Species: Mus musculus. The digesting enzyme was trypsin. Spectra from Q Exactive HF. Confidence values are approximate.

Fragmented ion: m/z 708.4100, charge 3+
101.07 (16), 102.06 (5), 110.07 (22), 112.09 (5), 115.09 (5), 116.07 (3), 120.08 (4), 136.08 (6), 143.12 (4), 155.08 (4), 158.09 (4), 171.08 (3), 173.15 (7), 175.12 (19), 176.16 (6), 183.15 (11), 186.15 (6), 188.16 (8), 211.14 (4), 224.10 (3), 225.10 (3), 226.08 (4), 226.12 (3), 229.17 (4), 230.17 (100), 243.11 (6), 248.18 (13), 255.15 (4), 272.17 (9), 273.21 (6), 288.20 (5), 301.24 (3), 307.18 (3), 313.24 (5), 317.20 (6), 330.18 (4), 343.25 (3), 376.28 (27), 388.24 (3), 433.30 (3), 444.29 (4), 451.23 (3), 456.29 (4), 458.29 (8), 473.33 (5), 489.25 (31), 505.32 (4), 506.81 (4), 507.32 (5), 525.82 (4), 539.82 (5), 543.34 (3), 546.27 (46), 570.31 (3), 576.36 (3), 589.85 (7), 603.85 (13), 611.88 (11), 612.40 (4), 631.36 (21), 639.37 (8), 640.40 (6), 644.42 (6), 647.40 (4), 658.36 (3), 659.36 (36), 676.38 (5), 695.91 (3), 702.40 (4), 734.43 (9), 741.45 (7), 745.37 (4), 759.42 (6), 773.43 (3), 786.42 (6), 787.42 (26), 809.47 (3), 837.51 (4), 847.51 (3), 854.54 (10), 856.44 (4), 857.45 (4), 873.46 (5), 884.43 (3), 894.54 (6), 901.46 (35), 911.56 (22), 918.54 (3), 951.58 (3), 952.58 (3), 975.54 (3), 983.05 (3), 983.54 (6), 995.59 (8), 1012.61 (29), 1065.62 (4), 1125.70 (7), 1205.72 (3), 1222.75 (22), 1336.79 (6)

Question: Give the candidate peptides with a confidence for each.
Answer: {"[TMT6plex]-SGDGLQNPLTGPQK[TMT6plex]PR": 0.99}

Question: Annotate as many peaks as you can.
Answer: {"y_1+": 175.12, "y_2+": 272.17, "y_5+": 854.54, "y_6+": 911.56, "y_6++": 456.29, "y_7+": 1012.61, "y_7++": 506.81, "y_8+": 1125.70, "y_9+": 1222.75, "y_9++": 611.88, "y_10+": 1336.79, "b_1+": 317.20, "b_3+": 489.25, "b_4+": 546.27, "b_5+": 659.36, "b_6+": 787.42, "b_7+": 901.46, "y_1-NH3+": 158.09, "y_2-NH3+": 255.15, "y_3-NH3+": 612.40, "y_5-NH3+": 837.51, "y_6-NH3+": 894.54, "y_7-NH3+": 995.59, "y_9-NH3+": 1205.72, "y_13-NH3++": 809.47, "b_7-NH3+": 884.43, "a_5+": 631.36, "a_6+": 759.42, "a_7+": 873.46, "parent-H2O+++": 702.40, "int. GP": 155.08, "int. PL-CO": 183.15, "int. PL": 211.14, "int. PQ": 226.12, "int. QN": 243.11, "int. GPQK[TMT6plex]": 640.40, "imm. Q": 101.07, "imm. R-NH3": 112.09, "whole tag": 230.17, "y_7++ isotope": 507.32}
Looks chimeric with: [TMT6plex]-AK[TMT6plex]QEYQALSAAEK[TMT6plex], charge 3, m/z 708.75; its peaks: y_1+ 376.28, y_2+ 505.32, y_3+ 576.36, y_4+ 647.40, y_5+ 734.43, y_6+ 847.51